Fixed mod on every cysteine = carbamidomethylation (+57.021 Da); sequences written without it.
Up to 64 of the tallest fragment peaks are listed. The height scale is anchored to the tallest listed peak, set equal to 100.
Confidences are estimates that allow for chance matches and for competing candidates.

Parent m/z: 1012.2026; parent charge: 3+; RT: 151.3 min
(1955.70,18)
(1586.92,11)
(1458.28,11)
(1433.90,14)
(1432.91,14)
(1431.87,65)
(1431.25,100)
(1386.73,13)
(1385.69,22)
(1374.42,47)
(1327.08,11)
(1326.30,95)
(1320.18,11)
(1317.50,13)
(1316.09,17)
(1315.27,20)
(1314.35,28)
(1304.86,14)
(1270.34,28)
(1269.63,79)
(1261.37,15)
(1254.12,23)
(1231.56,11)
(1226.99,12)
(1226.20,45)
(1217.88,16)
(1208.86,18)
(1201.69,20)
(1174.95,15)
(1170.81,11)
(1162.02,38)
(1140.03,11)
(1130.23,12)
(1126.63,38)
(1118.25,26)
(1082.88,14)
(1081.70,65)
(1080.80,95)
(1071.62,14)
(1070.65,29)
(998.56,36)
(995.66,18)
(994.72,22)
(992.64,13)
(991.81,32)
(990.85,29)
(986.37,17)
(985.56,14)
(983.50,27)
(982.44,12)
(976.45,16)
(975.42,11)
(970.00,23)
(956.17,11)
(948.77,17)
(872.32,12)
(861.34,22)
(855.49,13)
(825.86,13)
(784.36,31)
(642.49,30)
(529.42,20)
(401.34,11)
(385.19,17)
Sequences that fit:
  [Carbamyl]-NNILSQASQAMLAQANQQPQNVLQLLR: fair, 80%
Precursor neutral mass: 3033.586 Da
Peak assignments:
(1955.70,18) (none)
(1586.92,11) (none)
(1458.28,11) (none)
(1433.90,14) (none)
(1432.91,14) (none)
(1431.87,65) (none)
(1431.25,100) (none)
(1386.73,13) (b13 isotope)
(1385.69,22) (b13)
(1374.42,47) (b25++)
(1327.08,11) (none)
(1326.30,95) (none)
(1320.18,11) (none)
(1317.50,13) (none)
(1316.09,17) (none)
(1315.27,20) (none)
(1314.35,28) (none)
(1304.86,14) (none)
(1270.34,28) (none)
(1269.63,79) (y23++)
(1261.37,15) (none)
(1254.12,23) (b23++)
(1231.56,11) (none)
(1226.99,12) (none)
(1226.20,45) (none)
(1217.88,16) (none)
(1208.86,18) (y10)
(1201.69,20) (b11)
(1174.95,15) (none)
(1170.81,11) (none)
(1162.02,38) (y21++)
(1140.03,11) (none)
(1130.23,12) (none)
(1126.63,38) (none)
(1118.25,26) (none)
(1082.88,14) (none)
(1081.70,65) (y9 isotope)
(1080.80,95) (y9)
(1071.62,14) (b10 isotope)
(1070.65,29) (b10)
(998.56,36) (none)
(995.66,18) (none)
(994.72,22) (none)
(992.64,13) (none)
(991.81,32) (none)
(990.85,29) (none)
(986.37,17) (none)
(985.56,14) (none)
(983.50,27) (y8 or y17++)
(982.44,12) (b9-NH3)
(976.45,16) (none)
(975.42,11) (none)
(970.00,23) (none)
(956.17,11) (none)
(948.77,17) (none)
(872.32,12) (none)
(861.34,22) (y15++)
(855.49,13) (y7)
(825.86,13) (y14++)
(784.36,31) (b7)
(642.49,30) (y5)
(529.42,20) (y4)
(401.34,11) (y3)
(385.19,17) (b3)

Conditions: In terms of species, the sample is from Bacillus subtilis subsp. subtilis str. 168. Recorded for this sample: strain: 168 trp+; material: cells; extract: Lys-C digest; method: LTQ Orbitrap Elite, CID. The method of fragmentation was CID. Expect fragment mass errors of up to 0.5 m/z.